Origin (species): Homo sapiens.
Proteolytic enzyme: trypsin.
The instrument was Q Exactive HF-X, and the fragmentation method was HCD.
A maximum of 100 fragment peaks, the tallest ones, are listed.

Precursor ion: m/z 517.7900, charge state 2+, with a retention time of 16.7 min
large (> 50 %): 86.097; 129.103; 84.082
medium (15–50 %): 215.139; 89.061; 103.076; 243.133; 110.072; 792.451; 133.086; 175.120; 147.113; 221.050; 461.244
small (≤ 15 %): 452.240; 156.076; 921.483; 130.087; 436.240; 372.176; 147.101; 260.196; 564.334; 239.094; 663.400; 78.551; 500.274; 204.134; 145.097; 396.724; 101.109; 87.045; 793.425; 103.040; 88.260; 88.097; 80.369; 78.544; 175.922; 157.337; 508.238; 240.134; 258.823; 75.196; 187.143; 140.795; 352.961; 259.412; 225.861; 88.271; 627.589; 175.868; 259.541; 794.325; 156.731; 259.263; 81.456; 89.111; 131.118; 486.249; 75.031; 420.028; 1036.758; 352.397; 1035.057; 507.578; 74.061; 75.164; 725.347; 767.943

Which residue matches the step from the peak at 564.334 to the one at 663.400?
Observed difference: 99.066. Matching residue: valine (V). Residue mass: 99.068.

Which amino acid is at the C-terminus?
Residue: lysine (K).

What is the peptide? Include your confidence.
1. IEEVKSTTK | 99%

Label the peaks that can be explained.
147.113	y1
436.240	y4
564.334	y5
663.400	y6
792.451	y7
396.724	y7++
921.483	y8
461.244	y8++
243.133	b2
372.176	b3
129.103	y1-H2O
130.087	y1-NH3
452.240	y8-H2O++
215.139	a2
74.061	imm T
84.082	imm K-NH3
86.097	imm L/I